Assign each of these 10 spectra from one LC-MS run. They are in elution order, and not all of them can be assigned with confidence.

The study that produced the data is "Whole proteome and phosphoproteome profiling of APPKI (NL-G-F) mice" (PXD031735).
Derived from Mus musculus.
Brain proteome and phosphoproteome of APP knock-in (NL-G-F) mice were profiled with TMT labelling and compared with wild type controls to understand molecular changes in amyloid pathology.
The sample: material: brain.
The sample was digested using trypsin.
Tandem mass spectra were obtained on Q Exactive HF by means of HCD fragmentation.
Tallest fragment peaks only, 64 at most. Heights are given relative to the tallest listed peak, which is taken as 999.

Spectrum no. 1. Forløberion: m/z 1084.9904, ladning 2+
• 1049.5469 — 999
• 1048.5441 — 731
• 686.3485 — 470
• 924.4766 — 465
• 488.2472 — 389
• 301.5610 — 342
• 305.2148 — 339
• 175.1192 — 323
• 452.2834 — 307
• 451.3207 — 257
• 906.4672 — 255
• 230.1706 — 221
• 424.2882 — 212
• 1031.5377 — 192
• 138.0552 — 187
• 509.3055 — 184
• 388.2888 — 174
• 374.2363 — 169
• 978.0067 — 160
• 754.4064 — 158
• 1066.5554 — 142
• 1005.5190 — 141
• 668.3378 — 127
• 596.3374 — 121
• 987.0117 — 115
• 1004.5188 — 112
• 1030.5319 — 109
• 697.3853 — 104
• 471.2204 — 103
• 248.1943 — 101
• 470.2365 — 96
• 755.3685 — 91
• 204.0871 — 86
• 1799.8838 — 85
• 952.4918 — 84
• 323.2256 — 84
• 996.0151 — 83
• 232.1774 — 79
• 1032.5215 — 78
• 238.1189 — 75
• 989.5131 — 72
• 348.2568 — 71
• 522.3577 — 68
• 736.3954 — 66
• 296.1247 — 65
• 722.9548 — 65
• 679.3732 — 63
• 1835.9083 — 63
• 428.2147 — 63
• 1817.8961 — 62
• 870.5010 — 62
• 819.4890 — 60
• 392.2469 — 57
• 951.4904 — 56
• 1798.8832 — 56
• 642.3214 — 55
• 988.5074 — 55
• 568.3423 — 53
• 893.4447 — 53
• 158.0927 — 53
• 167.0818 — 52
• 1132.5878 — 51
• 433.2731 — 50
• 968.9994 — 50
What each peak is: 1049.5469 y10-H3PO4 iso1; 1048.5441 y10-H3PO4; 686.3485 y6; 924.4766 b7-H3PO4; 488.2472 y4; 305.2148 cleaved tag; 175.1192 y1; 452.2834 b1; 424.2882 a1; 509.3055 b2; 754.4064 b5; 668.3378 y6-H2O; 596.3374 b3; 697.3853 b4; 471.2204 y4-NH3; 470.2365 y4-H2O; 755.3685 y7-H3PO4; 952.4918 y9-H3PO4 iso1; 736.3954 b5-H2O; 679.3732 b4-H2O; 951.4904 y9-H3PO4; 568.3423 a3; 158.0927 y1-NH3
Suggested sequence: (+304.21)-FGSTGST(+79.97)PPVS(+79.97)PTPSER at M+1 - 80%; alternatively (+304.21)-FGSTGS(+79.97)TPPVS(+79.97)PTPSER at M+1 - 15%
Observed mass: 2167.966 Da (M+1 peak)

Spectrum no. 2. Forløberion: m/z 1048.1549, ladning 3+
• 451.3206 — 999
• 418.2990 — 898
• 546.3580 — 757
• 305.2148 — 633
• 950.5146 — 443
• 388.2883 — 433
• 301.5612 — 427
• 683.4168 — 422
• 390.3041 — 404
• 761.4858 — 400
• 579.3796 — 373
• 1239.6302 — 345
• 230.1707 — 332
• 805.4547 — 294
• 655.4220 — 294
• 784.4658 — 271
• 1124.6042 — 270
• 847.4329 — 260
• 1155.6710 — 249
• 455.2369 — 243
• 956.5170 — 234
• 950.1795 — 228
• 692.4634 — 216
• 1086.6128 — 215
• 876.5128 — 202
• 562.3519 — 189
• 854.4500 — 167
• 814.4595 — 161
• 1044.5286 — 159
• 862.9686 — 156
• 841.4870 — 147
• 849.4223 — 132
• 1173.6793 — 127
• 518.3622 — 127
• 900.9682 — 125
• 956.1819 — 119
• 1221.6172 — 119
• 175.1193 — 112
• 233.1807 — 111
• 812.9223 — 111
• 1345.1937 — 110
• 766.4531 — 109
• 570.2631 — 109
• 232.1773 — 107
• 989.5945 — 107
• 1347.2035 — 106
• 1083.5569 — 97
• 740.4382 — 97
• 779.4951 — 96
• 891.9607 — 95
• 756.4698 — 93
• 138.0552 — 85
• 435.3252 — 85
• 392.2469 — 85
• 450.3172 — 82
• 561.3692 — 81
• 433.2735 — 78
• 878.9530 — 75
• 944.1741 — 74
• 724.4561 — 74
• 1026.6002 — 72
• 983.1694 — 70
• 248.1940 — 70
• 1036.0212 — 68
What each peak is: 451.3206 y1; 418.2990 b1; 546.3580 b2; 305.2148 cleaved tag; 683.4168 b3; 390.3041 a1; 761.4858 y4-H3PO4; 579.3796 y2; 1239.6302 b9; 655.4220 a3; 784.4658 b4; 1124.6042 b8; 847.4329 b14-H3PO4^2; 692.4634 y3; 876.5128 y5-H3PO4; 562.3519 y2-NH3; 841.4870 b5; 518.3622 a2; 1221.6172 b9-H2O; 812.9223 b13^2; 766.4531 b4-H2O; 989.5945 y6-H3PO4; 756.4698 a4; 561.3692 y2-H2O
Suggested sequence: (+304.21)-LQHTGPADDGATRS(+79.97)PS(+79.97)IDS(+79.97)IQK(+304.21) - 90%; alternatively (+304.21)-LQHTGPADDGAT(+79.97)RS(+79.97)PSIDS(+79.97)IQK(+304.21) - 5%
Molecular formula: C111[13C]14H209N32[15N]4O51P3
Observed mass: 3141.443 Da

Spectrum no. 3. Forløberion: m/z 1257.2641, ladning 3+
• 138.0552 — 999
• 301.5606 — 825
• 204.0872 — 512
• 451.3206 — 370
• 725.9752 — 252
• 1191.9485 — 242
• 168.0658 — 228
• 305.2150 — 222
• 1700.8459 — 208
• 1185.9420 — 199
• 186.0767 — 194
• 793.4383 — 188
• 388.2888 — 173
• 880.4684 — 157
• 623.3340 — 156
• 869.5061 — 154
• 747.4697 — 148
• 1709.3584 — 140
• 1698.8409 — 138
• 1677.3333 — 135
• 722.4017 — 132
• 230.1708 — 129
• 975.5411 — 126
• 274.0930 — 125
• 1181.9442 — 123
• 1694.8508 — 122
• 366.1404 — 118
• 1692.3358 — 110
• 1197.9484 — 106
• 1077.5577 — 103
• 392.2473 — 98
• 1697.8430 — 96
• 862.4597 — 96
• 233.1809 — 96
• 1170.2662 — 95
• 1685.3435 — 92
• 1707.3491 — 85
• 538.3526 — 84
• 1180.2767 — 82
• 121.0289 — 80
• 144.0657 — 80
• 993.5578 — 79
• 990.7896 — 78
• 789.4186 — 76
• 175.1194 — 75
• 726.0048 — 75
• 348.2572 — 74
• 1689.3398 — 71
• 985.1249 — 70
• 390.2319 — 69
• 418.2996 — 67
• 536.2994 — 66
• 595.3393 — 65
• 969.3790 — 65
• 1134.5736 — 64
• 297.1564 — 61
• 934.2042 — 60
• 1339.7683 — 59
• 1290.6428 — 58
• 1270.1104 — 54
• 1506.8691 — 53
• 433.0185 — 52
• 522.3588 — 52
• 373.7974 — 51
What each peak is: 451.3206 y1; 305.2150 cleaved tag; 793.4383 b6; 880.4684 b7; 623.3340 b4; 869.5061 y5; 722.4017 b5; 975.5411 b8-H2O; 392.2473 b1; 862.4597 b7-H2O; 538.3526 y2; 993.5578 b8; 536.2994 b3; 595.3393 a4; 1339.7683 y9
Suggested sequence: (+304.21)-SSGSVASLPQS(+79.97)DRS(+79.97)SSSSQESLNRPFSSK(+304.21) at M+2 - 10%; alternatively (+304.21)-SSGSVASLPQS(+79.97)DRSSS(+79.97)SSQESLNRPFSSK(+304.21) at M+2 - 5%; alternatively (+304.21)-SSGSVASLPQS(+79.97)DRSS(+79.97)SSSQESLNRPFSSK(+304.21) at M+2 - 5%; alternatively (+304.21)-SSGSVASLPQS(+79.97)DRSSSS(+79.97)SQESLNRPFSSK(+304.21) at M+2 - 5%; alternatively something else - 75%
Observed mass: 3768.770 Da (M+2 peak)

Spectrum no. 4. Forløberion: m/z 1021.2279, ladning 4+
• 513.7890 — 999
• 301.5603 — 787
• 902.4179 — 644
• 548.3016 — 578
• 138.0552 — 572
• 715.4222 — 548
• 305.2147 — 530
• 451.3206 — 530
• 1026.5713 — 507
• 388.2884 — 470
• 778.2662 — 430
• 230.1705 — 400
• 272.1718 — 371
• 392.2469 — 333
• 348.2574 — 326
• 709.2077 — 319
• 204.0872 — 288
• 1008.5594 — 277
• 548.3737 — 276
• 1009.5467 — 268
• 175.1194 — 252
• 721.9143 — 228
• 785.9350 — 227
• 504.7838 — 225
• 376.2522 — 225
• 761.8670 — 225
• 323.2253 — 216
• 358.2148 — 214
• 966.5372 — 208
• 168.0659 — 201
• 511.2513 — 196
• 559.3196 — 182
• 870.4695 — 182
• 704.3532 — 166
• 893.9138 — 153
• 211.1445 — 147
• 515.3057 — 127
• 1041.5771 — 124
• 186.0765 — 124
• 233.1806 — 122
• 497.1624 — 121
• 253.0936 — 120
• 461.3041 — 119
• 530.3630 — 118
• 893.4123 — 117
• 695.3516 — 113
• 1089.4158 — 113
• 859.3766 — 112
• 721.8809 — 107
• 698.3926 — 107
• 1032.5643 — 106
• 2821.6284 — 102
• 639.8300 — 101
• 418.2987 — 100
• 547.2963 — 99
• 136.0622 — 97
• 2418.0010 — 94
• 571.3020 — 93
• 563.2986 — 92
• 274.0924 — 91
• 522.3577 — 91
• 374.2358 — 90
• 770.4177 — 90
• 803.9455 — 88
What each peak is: 513.7890 y9^2; 902.4179 y16-H3PO4^2; 548.3016 b3-H3PO4; 715.4222 y6; 305.2147 cleaved tag; 1026.5713 y9; 272.1718 y2; 392.2469 b1; 1008.5594 y9-H2O; 1009.5467 y9-NH3; 175.1194 y1; 504.7838 y9-H2O^2; 761.8670 y13^2; 358.2148 y6^2; 704.3532 y12^2; 211.1445 int. PL; 515.3057 y4; 1041.5771 b14-H3PO4^2; 497.1624 int. DDEH; 253.0936 int. HD; 530.3630 int. K(+304.21)P; 695.3516 y12-H2O^2; 698.3926 y6-NH3; 639.8300 y11^2; 571.3020 y10^2
Suggested sequence: (+304.21)-SSS(+79.97)PTSHWK(+304.21)PLAPDPS(+79.97)DDEHDPVDSISRPR at M+1 - 65%; alternatively (+304.21)-SS(+79.97)SPTSHWK(+304.21)PLAPDPS(+79.97)DDEHDPVDSISRPR at M+1 - 15%; alternatively something else - 20%
Observed mass: 4080.882 Da (M+1 peak)

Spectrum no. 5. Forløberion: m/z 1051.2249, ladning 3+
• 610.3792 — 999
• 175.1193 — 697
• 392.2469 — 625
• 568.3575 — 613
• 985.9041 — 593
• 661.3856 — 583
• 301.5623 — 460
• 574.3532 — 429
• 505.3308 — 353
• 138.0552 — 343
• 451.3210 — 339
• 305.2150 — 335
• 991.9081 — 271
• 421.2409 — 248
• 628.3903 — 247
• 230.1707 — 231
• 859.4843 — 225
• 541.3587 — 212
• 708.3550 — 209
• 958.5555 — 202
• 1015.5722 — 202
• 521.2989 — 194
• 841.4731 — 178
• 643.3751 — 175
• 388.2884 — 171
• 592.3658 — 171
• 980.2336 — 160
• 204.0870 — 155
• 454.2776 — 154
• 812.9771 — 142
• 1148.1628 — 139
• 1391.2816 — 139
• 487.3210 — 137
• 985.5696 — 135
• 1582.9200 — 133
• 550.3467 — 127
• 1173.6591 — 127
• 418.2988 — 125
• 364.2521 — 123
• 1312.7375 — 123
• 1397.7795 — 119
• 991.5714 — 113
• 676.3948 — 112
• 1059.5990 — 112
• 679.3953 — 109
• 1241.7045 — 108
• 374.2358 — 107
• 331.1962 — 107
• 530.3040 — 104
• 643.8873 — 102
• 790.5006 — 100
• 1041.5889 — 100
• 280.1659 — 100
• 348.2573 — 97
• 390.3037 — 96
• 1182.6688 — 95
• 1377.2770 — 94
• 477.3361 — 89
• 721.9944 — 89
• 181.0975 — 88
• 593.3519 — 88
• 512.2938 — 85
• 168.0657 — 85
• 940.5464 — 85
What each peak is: 610.3792 y5-H3PO4; 175.1193 y1; 392.2469 b1; 661.3856 b4-H2O; 574.3532 b3-H2O; 505.3308 b2; 305.2150 cleaved tag; 859.4843 b6-H3PO4; 541.3587 y4; 708.3550 y5; 958.5555 b7-H3PO4; 592.3658 b3; 812.9771 y12-H3PO4^2; 487.3210 b2-H2O; 364.2521 a1; 676.3948 int. GAK(+304.21)D; 1059.5990 b8-H3PO4; 679.3953 b4; 477.3361 a2
Suggested sequence: (+304.21)-SLSSPT(+79.97)VTLSAPLEGAK(+304.21)DS(+79.97)PIRR at M+1 - 40%; alternatively (+304.21)-SLSS(+79.97)PTVTLSAPLEGAK(+304.21)DS(+79.97)PIRR at M+1 - 35%; alternatively (+304.21)-SLSSPTVT(+79.97)LSAPLEGAK(+304.21)DS(+79.97)PIRR at M+1 - 20%
Observed mass: 3150.653 Da (M+1 peak)

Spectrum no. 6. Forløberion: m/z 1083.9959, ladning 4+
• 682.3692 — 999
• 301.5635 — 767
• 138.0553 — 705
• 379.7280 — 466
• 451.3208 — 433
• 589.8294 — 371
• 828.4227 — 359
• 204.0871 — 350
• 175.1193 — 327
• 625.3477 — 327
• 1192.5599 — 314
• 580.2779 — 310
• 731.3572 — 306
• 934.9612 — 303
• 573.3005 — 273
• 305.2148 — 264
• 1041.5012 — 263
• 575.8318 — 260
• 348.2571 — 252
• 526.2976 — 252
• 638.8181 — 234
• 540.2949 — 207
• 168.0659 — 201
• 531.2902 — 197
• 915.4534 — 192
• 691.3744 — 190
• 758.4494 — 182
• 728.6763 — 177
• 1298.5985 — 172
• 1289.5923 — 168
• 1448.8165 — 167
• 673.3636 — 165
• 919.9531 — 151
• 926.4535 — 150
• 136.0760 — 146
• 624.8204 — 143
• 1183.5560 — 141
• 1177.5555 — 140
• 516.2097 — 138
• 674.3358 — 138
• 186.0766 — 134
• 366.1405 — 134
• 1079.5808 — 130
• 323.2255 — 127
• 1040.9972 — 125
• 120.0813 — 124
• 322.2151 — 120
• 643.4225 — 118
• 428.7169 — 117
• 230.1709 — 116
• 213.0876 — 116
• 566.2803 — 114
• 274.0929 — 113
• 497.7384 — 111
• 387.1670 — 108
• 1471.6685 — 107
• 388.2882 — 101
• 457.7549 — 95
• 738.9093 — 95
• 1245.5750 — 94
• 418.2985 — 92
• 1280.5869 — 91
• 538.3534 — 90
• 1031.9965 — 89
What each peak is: 682.3692 b10-H3PO4^2; 379.7280 b4-H3PO4^2; 589.8294 b8-H3PO4^2; 828.4227 y8; 175.1193 y1; 625.3477 b9-H3PO4^2; 580.2779 b7-H2O^2; 934.9612 y18-H3PO4^2; 573.3005 y5; 305.2148 cleaved tag; 1041.5012 y20-H3PO4^2 iso1; 638.8181 b8^2; 540.2949 b7-H3PO4^2; 915.4534 y9; 758.4494 b4-H3PO4; 136.0760 imm. Y; 1177.5555 b7; 674.3358 b9^2; 1079.5808 b7-H3PO4; 1040.9972 y20-H3PO4^2; 120.0813 imm. F; 322.2151 b3-H3PO4^2; 643.4225 b3-H3PO4; 428.7169 b4^2; 213.0876 int. PD; 1471.6685 y15-H3PO4; 738.9093 b11-H3PO4^2; 1245.5750 y13-H3PO4
Suggested sequence: (+304.21)-RLS(+79.97)DSSFVANLPNGYM(+15.99)PDLQRPESSSS(+79.97)SPASPATER at M+2 - 35%; alternatively (+304.21)-RLS(+79.97)DSSFVANLPNGYM(+15.99)PDLQRPESSS(+79.97)SSPASPATER at M+2 - 15%; alternatively (+304.21)-RLS(+79.97)DSSFVANLPNGYM(+15.99)PDLQRPESS(+79.97)SSSPASPATER at M+2 - 15%; alternatively (+304.21)-RLS(+79.97)DSSFVANLPNGYM(+15.99)PDLQRPES(+79.97)SSSSPASPATER at M+2 - 15%; alternatively something else - 20%
Observed mass: 4331.954 Da (M+2 peak)

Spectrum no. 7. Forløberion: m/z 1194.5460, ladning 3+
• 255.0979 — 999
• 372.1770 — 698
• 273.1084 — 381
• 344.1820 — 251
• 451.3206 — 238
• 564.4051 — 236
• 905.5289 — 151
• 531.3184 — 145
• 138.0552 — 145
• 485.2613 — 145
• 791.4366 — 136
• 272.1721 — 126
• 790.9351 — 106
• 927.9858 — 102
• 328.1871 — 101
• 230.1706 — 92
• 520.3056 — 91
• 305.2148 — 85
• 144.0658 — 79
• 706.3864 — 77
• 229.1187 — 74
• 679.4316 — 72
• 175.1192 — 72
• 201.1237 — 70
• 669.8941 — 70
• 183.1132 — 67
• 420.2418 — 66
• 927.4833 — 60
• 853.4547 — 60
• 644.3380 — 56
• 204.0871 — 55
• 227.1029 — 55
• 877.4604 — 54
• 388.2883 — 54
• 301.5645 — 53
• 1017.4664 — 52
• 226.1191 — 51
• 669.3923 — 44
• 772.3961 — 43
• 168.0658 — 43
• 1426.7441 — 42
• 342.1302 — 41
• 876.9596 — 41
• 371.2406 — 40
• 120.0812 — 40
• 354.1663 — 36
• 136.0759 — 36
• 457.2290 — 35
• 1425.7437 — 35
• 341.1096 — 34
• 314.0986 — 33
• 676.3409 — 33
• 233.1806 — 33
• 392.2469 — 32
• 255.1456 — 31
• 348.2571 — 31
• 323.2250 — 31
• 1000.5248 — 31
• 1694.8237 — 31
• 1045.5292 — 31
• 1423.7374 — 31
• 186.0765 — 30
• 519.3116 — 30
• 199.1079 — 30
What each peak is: 272.1721 y2; 520.3056 b3; 305.2148 cleaved tag; 706.3864 b4; 175.1192 y1; 853.4547 b5; 644.3380 y6; 772.3961 y8; 371.2406 y3; 120.0812 imm. F; 392.2469 b1; 255.1456 y2-NH3; 1000.5248 b6; 1045.5292 y11
Suggested sequence: (+304.21)-SGAWFFGS(+79.97)GPQ(+0.98)QPSQDGTLSDTATGAGSEVPR at M+1 - 20%; alternatively (+304.21)-SGAWFFGS(+79.97)GPQQPSQ(+0.98)DGTLSDTATGAGSEVPR at M+1 - 20%; alternatively (+304.21)-SGAWFFGSGPQQPSQDGTLS(+79.97)DTATGAGSEVPR at M+2 - 15%; alternatively (+304.21)-SGAWFFGS(+79.97)GPQQ(+0.98)PSQDGTLSDTATGAGSEVPR at M+1 - 10%; alternatively something else - 35%
Observed mass: 3580.616 Da (M+1 peak)

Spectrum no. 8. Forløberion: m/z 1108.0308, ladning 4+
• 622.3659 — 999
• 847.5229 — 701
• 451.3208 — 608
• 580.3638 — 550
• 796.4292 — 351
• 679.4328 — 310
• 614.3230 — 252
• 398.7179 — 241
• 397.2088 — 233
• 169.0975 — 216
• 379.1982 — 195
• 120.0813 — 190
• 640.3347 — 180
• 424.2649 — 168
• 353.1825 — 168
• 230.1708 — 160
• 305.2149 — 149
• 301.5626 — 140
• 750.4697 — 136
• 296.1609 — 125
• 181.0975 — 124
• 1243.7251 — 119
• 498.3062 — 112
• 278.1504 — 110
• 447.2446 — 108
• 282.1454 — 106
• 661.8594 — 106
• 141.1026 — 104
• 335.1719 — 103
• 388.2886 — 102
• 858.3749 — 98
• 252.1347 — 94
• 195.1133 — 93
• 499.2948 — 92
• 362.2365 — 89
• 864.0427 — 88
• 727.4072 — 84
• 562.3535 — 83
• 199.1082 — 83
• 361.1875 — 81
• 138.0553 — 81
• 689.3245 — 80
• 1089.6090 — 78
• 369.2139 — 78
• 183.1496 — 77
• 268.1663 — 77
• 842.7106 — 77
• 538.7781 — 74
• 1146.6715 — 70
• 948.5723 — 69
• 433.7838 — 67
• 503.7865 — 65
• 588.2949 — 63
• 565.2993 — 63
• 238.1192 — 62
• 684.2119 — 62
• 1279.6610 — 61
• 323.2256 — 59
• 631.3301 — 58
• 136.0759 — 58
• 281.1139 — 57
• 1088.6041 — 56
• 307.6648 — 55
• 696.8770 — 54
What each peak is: 622.3659 y9^2; 847.5229 y5; 451.3208 y1; 580.3638 y2; 796.4292 b5-H3PO4; 679.4328 y3; 614.3230 b3; 398.7179 b5-H3PO4^2; 397.2088 int. PPTT; 169.0975 int. PA; 640.3347 b10-H3PO4^2; 424.2649 y5^2; 305.2149 cleaved tag; 750.4697 y4; 296.1609 int. PPT; 181.0975 int. PT-H2O; 1243.7251 y9; 278.1504 int. PPT-H2O; 447.2446 b6-H3PO4^2; 141.1026 int. PA-CO; 195.1133 int. PP; 499.2948 b2; 362.2365 b1; 727.4072 b4; 562.3535 y2-H2O; 199.1082 int. PT; 689.3245 b10^2; 369.2139 int. PLAS; 268.1663 int. PAV; 1146.6715 y8; 948.5723 y6; 503.7865 b7-H3PO4^2; 588.2949 b8^2; 565.2993 int. PPTTPA; 1279.6610 b10-H3PO4; 136.0759 imm. Y; 307.6648 b3^2; 696.8770 b11-H3PO4^2
Suggested sequence: (+304.21)-GHDLS(+79.97)PLASDILTNTS(+79.97)GSM(+15.99)DEGDDYLPPTTPAVEK(+304.21) at M+1 - 20%; alternatively (+304.21)-GHDLS(+79.97)PLASDILTNTSGS(+79.97)M(+15.99)DEGDDYLPPTTPAVEK(+304.21) at M+1 - 20%; alternatively (+304.21)-GHDLS(+79.97)PLASDILT(+79.97)NTSGSM(+15.99)DEGDDYLPPTTPAVEK(+304.21) at M+1 - 20%; alternatively (+304.21)-GHDLS(+79.97)PLASDILTNT(+79.97)SGSM(+15.99)DEGDDYLPPTTPAVEK(+304.21) at M+1 - 15%; alternatively something else - 25%
Observed mass: 4428.094 Da (M+1 peak)

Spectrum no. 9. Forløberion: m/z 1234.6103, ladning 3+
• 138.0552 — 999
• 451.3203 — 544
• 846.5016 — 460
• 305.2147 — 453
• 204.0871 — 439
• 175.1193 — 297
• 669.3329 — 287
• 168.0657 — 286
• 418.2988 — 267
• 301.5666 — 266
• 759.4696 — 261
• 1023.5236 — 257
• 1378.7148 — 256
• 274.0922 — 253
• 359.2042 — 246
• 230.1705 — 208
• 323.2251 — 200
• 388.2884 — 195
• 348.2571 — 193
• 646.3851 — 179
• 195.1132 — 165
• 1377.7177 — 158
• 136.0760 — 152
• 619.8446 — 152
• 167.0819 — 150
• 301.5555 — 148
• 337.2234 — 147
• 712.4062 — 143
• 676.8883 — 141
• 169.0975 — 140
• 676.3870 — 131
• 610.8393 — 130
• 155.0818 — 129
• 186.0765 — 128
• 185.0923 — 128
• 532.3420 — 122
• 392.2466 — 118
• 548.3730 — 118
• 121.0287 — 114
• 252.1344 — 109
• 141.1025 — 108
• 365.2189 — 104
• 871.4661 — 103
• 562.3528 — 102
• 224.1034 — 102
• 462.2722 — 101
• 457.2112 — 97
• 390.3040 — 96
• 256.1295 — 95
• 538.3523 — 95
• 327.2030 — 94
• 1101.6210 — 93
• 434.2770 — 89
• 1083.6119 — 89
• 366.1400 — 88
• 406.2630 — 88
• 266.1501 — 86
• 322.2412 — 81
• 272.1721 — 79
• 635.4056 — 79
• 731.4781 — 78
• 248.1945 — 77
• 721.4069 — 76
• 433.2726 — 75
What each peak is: 846.5016 b5; 305.2147 cleaved tag; 175.1193 y1; 669.3329 y7-H3PO4; 418.2988 b1; 759.4696 b4; 1023.5236 y11-H3PO4; 1378.7148 y15-H3PO4 iso1; 359.2042 y3; 646.3851 b3; 1377.7177 y15-H3PO4; 619.8446 b9^2; 676.8883 b10^2 iso1; 676.3870 b10^2; 610.8393 b9-H2O^2; 532.3420 b2; 252.1344 int. PPG; 365.2189 int. PPGL; 871.4661 y19-H3PO4^2; 462.2722 int. PPPGL; 390.3040 a1; 256.1295 int. SPA; 1101.6210 b8; 1083.6119 b8-H2O; 731.4781 a4
Suggested sequence: (+304.21)-LNNLSPASHLASSS(+79.97)PPPGLPSGLPSGLPSGS(+79.97)PSR at M+2 - 45%; alternatively (+304.21)-LNNLSPASHLASS(+79.97)SPPPGLPSGLPSGLPSGS(+79.97)PSR at M+2 - 15%; alternatively (+304.21)-LNNLSPASHLAS(+79.97)SSPPPGLPSGLPSGLPSGS(+79.97)PSR at M+2 - 10%; alternatively (+304.21)-LNNLSPASHLASSS(+79.97)PPPGLPSGLPSGLPS(+79.97)GSPSR at M+2 - 10%; alternatively something else - 20%
Observed mass: 3700.809 Da (M+2 peak)

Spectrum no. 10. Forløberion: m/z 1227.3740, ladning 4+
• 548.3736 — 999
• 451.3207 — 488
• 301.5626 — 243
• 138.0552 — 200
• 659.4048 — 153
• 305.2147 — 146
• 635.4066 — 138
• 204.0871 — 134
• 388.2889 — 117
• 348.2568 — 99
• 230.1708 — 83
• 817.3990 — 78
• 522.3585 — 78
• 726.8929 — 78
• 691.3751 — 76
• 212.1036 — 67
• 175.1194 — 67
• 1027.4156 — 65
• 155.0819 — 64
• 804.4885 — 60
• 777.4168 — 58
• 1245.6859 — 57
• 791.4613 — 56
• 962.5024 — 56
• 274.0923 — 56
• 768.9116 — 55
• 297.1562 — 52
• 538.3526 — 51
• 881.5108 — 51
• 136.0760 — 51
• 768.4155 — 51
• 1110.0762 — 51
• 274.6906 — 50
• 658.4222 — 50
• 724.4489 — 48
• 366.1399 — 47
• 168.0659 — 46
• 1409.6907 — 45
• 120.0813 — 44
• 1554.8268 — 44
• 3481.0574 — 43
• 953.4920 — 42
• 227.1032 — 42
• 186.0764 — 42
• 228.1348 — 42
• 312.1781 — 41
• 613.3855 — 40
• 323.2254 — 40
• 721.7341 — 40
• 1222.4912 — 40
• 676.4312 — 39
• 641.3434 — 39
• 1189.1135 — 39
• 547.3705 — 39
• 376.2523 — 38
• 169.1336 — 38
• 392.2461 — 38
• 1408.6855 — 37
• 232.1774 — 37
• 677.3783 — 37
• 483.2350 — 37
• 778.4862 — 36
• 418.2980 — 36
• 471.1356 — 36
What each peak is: 548.3736 y2; 451.3207 y1; 659.4048 y3-NH3; 305.2147 cleaved tag; 817.3990 b11-H2O^2; 726.8929 b10-H3PO4^2; 691.3751 b9-H3PO4^2; 212.1036 int. PN; 155.0819 int. PG; 804.4885 b4; 777.4168 b11-H3PO4^2; 791.4613 y4; 297.1562 int. PAQ; 1110.0762 b18-H3PO4^2; 274.6906 y2^2; 658.4222 b3-NH3; 1409.6907 y10 iso1; 228.1348 int. IN; 676.4312 y3; 1408.6855 y10; 483.2350 int. PAQW; 418.2980 b1
Suggested sequence: (+304.21)-LRTES(+79.97)IEEHATPNSAPAQWPGVSSLINLLSSAQDEDQPK(+304.21) at M+2 - 80%; alternatively (+304.21)-LRTESIEEHAT(+79.97)PNSAPAQWPGVSSLINLLSSAQDEDQPK(+304.21) at M+2 - 5%; alternatively something else - 15%
Observed mass: 4905.467 Da (M+2 peak)